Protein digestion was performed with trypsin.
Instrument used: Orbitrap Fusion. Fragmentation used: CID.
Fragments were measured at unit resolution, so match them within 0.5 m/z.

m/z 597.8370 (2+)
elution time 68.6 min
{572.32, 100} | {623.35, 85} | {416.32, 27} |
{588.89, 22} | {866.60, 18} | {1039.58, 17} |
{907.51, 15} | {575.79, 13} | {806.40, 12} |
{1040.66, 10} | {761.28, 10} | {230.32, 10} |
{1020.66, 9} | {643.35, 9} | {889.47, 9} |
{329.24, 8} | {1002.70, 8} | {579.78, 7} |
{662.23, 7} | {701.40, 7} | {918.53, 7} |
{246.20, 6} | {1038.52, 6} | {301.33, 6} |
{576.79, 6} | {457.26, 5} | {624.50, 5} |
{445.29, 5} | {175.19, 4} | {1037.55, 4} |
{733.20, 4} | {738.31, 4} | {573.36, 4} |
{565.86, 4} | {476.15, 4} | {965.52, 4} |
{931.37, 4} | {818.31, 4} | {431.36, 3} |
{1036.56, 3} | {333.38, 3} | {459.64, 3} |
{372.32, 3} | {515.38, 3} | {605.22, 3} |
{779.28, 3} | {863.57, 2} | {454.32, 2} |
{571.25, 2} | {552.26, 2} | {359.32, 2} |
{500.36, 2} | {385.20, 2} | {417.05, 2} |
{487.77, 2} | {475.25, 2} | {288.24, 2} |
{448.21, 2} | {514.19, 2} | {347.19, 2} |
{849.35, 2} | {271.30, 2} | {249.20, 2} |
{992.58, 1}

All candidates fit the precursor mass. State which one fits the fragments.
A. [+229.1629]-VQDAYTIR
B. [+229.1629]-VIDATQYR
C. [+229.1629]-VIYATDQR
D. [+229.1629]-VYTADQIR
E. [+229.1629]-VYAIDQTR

Candidate A. Match counts for b and y ions: 13 for A, 4 for B, 5 for C, 9 for D and 4 for E.

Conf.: almost certain, 99%
Annotation:
* 175.19 = y1+
* 288.24 = y2+
* 552.26 = y4+
* 623.35 = y5+
* 738.31 = y6+
* 866.60 = y7+
* 329.24 = b1+
* 457.26 = b2+
* 572.32 = b3+
* 643.35 = b4+
* 806.40 = b5+
* 907.51 = b6+
* 1020.66 = b7+
* 372.32 = y3-NH3+
* 889.47 = b6-H2O+
* 301.33 = a1+
* 588.89 = p-H2O++
* 573.36 = b3+ iso1
* 624.50 = y5+ iso1